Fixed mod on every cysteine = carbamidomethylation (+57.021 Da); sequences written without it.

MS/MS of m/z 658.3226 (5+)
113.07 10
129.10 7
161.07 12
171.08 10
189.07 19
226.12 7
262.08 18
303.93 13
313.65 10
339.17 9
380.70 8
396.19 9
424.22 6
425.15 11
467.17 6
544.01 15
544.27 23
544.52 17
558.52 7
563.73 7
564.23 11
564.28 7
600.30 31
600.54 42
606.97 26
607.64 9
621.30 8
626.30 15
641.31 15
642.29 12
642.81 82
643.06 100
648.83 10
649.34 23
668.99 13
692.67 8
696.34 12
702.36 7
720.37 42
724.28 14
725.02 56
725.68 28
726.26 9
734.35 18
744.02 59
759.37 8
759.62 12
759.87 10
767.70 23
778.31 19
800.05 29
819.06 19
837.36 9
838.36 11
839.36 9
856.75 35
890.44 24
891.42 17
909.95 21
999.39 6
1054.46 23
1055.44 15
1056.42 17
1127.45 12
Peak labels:
y6: 626.30
y6++: 313.65
y14++: 696.34
y18++: 909.95
y18+++: 606.97
y20+++: 668.99
y21+++: 692.67
y22+++: 725.02
y23+++: 744.02
y24+++: 767.70
y25+++: 800.05
y26+++: 819.06
y27+++: 856.75
b5: 424.22
b9: 720.37
b11: 890.44
b9-H2O: 702.36
a2: 129.10
internal-GPA: 226.12
internal-P[Oxidation]GPA: 339.17
internal-P[Oxidation]GPAG: 396.19
Leading candidate: VGPP[Oxidation]GPAGAP[Oxidation]GPAGPAGEP[Oxidation]GKEGPP[Oxidation]GLRGDP[Oxidation]GSHGR
Est. probability: 0.35
Other contenders: anything else (0.65)

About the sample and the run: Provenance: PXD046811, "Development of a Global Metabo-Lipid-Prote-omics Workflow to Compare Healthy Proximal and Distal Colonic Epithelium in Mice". Organism: Mus musculus. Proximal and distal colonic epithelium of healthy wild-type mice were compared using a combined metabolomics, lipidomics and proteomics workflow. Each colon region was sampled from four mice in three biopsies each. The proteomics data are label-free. Recorded for this sample: genotype: wild type; health: healthy. Cleaved with trypsin. Instrument: Q Exactive HF-X; fragmentation: HCD.